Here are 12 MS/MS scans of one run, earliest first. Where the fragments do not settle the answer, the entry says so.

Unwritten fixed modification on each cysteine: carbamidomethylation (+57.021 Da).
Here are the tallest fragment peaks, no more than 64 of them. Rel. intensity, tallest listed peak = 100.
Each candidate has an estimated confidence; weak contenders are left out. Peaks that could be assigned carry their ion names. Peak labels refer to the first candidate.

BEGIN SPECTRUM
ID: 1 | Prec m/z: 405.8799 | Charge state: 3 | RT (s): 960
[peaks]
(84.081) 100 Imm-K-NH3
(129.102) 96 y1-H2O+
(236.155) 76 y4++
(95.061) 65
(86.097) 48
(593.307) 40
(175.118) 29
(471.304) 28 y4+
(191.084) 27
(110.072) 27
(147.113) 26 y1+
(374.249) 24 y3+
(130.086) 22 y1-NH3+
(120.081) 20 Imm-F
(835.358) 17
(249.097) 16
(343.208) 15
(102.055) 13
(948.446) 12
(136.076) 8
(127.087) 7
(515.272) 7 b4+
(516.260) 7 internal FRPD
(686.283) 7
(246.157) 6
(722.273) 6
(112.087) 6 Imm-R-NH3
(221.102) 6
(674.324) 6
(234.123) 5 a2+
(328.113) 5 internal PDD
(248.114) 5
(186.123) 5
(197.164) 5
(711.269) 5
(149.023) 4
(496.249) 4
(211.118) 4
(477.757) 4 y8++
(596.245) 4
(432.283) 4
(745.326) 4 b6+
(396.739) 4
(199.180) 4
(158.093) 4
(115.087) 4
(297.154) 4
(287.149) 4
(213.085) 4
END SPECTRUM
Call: NFRPDDPARK
Certainty: leaning
Lower-ranked matches: -

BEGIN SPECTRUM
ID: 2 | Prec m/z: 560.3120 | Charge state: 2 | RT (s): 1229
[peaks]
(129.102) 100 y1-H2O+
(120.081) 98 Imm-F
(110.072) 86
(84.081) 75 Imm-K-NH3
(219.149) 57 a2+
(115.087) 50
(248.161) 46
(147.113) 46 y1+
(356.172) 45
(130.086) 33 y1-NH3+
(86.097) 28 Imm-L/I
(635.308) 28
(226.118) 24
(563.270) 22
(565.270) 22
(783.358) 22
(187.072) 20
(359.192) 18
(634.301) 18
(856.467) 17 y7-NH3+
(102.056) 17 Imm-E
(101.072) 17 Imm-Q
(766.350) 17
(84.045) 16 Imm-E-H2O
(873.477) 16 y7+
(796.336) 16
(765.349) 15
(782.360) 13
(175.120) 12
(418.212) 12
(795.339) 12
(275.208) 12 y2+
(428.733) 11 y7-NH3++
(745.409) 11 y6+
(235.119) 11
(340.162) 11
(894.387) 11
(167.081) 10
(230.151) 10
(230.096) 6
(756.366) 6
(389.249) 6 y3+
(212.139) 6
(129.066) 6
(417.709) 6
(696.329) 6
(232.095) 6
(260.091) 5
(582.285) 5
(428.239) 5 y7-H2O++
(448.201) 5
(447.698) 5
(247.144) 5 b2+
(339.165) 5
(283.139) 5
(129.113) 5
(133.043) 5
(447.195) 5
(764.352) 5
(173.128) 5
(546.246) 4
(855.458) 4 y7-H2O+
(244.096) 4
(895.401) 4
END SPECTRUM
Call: FVQNELNKK
Certainty: leaning
Lower-ranked matches: -

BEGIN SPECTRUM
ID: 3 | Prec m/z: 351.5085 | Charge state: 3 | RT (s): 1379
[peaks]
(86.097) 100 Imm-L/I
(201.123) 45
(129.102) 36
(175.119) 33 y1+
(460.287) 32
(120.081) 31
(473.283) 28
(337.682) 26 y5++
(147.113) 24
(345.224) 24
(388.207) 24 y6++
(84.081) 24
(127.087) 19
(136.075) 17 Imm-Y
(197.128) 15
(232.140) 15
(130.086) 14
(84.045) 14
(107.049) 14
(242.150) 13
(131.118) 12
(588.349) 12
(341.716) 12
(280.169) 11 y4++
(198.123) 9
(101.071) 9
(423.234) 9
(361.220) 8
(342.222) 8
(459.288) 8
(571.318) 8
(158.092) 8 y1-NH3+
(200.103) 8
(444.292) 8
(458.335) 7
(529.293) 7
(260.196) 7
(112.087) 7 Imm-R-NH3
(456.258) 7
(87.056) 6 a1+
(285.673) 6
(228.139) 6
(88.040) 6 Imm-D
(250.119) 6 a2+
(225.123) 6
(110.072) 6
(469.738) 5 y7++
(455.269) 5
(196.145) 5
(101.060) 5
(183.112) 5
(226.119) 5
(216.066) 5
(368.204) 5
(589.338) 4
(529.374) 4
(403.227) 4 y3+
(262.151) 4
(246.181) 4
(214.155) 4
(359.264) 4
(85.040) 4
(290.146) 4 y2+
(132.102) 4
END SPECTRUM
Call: NYTDRLDR
Certainty: confident
Lower-ranked matches: -
Formula: C43H69N15O16; Calculated monoisotopic mass: 1051.5047 Da; Cleavages seen: 7 of 7; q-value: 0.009

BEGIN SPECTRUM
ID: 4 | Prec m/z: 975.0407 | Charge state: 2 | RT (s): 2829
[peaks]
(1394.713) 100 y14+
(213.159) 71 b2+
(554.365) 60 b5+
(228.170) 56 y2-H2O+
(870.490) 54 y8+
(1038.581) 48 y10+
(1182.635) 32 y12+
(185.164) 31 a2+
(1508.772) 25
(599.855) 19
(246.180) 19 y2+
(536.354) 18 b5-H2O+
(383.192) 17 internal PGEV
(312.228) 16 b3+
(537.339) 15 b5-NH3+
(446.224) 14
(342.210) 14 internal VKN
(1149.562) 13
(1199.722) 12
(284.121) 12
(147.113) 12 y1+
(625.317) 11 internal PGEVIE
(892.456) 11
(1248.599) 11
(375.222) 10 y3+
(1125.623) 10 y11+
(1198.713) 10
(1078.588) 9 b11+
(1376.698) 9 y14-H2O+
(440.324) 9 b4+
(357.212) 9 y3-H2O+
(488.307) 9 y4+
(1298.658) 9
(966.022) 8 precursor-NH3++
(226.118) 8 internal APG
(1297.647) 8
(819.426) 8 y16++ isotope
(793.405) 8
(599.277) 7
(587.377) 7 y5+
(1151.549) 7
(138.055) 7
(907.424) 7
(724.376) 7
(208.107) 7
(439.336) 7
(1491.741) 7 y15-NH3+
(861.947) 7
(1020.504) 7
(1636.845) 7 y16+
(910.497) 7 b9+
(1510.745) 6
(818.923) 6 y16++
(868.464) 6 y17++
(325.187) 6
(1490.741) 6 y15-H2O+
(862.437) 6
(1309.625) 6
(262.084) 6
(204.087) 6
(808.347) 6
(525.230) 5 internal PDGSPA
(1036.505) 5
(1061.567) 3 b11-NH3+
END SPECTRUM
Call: VIVKNPDGSPAPGEVIEVK isolated at M+1
Certainty: fairly confident
Lower-ranked matches: -
Formula: C87H146N22O28; Calculated monoisotopic mass: 1947.0677 Da; Cleavages seen: 13 of 18

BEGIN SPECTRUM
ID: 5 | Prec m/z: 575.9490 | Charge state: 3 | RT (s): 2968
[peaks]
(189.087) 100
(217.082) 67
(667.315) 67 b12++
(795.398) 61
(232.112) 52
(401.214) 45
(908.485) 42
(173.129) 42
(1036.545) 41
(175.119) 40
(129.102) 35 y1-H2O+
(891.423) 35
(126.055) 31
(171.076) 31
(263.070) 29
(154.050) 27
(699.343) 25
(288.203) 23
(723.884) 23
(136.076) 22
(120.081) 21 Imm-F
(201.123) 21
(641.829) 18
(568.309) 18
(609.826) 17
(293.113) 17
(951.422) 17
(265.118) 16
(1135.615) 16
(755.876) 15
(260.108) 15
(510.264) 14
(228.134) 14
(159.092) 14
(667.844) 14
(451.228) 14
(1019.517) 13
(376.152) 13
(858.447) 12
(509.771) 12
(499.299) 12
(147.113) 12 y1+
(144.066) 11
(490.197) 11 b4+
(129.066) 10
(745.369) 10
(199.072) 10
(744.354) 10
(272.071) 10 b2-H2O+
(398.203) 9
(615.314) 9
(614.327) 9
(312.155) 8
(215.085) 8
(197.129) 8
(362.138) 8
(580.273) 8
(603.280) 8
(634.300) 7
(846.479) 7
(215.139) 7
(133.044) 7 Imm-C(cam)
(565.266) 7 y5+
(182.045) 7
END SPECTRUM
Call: ECVTSLRPFADGVM(+15.99)K
Certainty: tentative
Lower-ranked matches: -
Likely also present: SEIDM(+15.99)VQIKSEFER, charge 3, m/z 576.28; its peaks: 175.119 y1+ | 217.082 b2+ | 451.228 y3+ | 580.273 y4+ | 795.398 y6+ | 908.485 y7+ | 1036.545 y8+ | 1135.615 y9+

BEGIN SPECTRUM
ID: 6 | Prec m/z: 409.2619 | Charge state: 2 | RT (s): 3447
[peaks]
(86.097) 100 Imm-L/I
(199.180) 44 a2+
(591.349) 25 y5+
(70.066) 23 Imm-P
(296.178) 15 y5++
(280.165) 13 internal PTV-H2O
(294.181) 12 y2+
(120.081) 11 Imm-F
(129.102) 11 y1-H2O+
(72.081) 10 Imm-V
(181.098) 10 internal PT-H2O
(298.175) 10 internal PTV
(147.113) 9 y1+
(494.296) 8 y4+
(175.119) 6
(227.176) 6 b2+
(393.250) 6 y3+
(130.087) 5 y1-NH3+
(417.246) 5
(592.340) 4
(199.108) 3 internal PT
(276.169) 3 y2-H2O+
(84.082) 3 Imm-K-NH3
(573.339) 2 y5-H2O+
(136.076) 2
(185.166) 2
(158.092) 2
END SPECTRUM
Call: LLPTVFK
Certainty: tentative
Lower-ranked matches: LIPTVFK [tentative]
Mass alone cannot separate the I and L versions.

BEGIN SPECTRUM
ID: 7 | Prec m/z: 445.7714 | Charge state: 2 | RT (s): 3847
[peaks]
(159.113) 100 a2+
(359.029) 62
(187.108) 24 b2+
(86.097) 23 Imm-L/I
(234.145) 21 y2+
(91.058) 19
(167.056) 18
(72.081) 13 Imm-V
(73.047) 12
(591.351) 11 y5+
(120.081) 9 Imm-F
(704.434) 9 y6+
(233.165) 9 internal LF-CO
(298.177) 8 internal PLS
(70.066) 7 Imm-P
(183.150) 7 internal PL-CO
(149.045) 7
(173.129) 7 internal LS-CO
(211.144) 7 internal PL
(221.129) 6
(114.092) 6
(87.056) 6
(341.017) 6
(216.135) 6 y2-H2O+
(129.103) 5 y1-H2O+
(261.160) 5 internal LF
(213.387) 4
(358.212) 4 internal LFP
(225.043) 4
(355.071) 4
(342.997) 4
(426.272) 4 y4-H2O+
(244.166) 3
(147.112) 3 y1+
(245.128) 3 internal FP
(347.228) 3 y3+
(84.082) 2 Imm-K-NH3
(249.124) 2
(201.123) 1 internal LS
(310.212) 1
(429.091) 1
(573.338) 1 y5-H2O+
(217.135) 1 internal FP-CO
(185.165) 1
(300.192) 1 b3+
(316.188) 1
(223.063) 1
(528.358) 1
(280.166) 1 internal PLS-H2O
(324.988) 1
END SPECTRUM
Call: SVLFPLSK
Certainty: leaning
Lower-ranked matches: -

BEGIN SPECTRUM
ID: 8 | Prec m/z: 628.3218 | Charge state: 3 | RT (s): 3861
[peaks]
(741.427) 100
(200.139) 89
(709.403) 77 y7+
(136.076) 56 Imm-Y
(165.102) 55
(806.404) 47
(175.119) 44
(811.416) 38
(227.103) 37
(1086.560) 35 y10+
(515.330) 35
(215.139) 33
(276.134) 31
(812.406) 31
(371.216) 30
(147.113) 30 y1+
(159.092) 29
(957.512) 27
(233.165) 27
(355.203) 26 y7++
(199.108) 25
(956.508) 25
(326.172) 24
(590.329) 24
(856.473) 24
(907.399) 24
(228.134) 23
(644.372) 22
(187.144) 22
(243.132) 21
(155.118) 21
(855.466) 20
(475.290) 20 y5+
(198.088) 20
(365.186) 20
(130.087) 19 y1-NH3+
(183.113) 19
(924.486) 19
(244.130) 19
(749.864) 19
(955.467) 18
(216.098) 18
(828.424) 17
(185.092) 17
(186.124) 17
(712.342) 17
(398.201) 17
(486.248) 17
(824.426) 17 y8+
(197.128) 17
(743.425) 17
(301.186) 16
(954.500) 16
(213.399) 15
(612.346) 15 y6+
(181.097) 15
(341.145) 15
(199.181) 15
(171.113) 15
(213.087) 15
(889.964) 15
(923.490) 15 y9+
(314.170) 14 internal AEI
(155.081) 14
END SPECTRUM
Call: DGPTAEIIYVDPHGLASK
Certainty: fairly confident
Lower-ranked matches: -
Formula: C84H131N21O28; Calculated monoisotopic mass: 1881.9472 Da; Cleavages seen: 7 of 17; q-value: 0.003

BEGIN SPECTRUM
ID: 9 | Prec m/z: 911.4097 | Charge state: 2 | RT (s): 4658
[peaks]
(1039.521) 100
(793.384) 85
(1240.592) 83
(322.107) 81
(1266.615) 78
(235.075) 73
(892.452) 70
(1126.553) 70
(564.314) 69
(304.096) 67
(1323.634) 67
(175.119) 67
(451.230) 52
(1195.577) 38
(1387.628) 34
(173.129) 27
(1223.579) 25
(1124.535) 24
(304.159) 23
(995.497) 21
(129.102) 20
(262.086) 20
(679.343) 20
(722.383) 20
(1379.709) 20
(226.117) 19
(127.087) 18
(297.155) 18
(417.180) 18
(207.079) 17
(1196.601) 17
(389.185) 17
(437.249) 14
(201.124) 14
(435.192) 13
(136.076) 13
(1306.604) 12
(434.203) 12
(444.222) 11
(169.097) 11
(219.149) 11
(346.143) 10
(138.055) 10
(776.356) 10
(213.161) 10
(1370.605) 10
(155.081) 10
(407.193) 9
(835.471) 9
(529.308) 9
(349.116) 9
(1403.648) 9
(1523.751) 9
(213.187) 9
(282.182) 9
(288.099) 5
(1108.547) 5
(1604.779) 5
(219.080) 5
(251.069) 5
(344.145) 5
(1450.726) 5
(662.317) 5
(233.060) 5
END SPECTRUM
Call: no reliable match

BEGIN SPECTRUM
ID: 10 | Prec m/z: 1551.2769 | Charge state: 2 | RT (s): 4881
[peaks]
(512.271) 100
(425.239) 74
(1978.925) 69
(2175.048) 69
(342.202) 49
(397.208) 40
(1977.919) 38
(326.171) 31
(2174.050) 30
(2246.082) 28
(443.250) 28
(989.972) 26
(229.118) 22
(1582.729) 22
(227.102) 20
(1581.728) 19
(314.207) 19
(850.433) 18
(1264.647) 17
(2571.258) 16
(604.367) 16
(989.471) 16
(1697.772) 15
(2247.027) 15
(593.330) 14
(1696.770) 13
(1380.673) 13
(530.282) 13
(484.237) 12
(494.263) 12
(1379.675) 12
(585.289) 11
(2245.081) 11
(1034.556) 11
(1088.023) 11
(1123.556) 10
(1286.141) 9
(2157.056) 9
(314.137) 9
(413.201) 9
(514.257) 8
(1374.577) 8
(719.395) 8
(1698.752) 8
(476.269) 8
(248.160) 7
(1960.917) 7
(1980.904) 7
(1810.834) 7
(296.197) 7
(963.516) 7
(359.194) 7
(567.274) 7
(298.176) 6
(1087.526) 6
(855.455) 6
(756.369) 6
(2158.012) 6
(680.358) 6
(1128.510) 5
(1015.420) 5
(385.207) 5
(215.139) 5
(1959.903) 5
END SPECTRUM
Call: unassigned

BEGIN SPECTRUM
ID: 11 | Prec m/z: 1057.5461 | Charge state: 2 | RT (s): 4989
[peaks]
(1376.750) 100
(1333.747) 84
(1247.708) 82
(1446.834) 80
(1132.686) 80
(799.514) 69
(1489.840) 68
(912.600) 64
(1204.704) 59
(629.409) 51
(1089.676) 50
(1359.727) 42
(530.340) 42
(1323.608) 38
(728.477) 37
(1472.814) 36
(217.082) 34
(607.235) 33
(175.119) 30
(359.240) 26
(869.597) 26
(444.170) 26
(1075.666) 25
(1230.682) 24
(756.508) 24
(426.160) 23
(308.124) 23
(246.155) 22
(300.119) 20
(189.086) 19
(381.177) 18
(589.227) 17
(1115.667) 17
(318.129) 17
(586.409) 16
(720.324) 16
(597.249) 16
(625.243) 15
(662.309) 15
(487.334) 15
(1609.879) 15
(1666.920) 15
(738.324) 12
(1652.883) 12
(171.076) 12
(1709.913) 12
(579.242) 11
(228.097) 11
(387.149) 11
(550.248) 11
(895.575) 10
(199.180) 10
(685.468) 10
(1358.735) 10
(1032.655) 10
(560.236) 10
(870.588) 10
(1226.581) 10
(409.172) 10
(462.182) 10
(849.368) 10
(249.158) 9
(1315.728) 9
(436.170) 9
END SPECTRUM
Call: unassigned

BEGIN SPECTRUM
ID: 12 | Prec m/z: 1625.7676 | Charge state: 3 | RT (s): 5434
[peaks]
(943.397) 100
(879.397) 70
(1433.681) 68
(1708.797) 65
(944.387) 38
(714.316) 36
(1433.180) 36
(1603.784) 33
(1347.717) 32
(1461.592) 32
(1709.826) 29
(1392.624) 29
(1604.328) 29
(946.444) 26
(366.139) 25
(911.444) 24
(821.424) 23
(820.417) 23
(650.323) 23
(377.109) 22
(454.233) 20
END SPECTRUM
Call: no reliable match

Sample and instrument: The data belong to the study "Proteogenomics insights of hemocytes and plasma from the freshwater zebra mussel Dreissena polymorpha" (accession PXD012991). In terms of species, the sample is from Dreissena polymorpha. Proteins run briefly into SDS-PAGE, excised as a single band, trypsin digested; peptides analysed by LC-MS/MS on a Q Exactive HF. Enzymatic digestion was performed using trypsin.